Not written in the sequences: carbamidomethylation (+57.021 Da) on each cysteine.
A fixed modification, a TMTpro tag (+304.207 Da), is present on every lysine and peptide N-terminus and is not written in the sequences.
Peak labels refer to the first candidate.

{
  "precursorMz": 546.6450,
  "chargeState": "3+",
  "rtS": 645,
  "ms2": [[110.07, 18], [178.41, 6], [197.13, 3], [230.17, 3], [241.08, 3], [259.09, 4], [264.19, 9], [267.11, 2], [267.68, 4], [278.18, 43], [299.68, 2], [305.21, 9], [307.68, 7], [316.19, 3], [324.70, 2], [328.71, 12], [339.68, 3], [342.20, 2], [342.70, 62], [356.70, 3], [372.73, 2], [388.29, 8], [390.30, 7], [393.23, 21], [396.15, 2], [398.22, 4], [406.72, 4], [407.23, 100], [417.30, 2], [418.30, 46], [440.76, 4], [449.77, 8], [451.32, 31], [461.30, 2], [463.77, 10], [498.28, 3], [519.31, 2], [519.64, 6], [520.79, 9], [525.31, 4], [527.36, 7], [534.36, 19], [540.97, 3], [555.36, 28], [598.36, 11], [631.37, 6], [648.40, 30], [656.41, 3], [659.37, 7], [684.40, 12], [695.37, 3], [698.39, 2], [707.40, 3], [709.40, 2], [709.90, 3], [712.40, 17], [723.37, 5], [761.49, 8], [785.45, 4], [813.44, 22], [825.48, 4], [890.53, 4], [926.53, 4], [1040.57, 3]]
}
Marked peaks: 451.32 -> y1 +K; 598.36 -> y2 +M(+15.99); 299.68 -> y2²⁺; 712.40 -> y3 +N; 356.70 -> y3²⁺; 825.48 -> y4 +I; 418.30 -> b1 +L; 555.36 -> b2 +H; 278.18 -> b2²⁺; 684.40 -> b3 +E; 342.70 -> b3²⁺; 813.44 -> b4 +E; 407.23 -> b4²⁺; 926.53 -> b5 +I; 463.77 -> b5²⁺; 1040.57 -> b6 +N; 520.79 -> b6²⁺; 534.36 -> y2-CH4SO; 267.68 -> y2-CH4SO²⁺; 648.40 -> y3-CH4SO; 695.37 -> y3-NH3; 324.70 -> y3-CH4SO²⁺; 761.49 -> y4-CH4SO; 890.53 -> y5-CH4SO; 398.22 -> b4-H2O²⁺; 390.30 -> a1; 527.36 -> a2; 656.41 -> a3; 785.45 -> a4; 525.31 -> prec-CH4SO³⁺; 540.97 -> prec-NH3³⁺; 241.08 -> internal EE-H2O; 259.09 -> internal EE; 267.11 -> internal HE; 396.15 -> internal HEE; 110.07 -> immonium H; 305.21 -> tag ion
Ranked matches:
1. LHEEINM(+15.99)K (prob. 99%)
Modified residues: oxidation on M7; Chemical formula: C59[13C]14H122N14[15N]4O21S; Share of listed intensity explained: 80%; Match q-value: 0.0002

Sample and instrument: Species: Homo sapiens. Proteins were digested with trypsin. Measured on Orbitrap Fusion Lumos (HCD).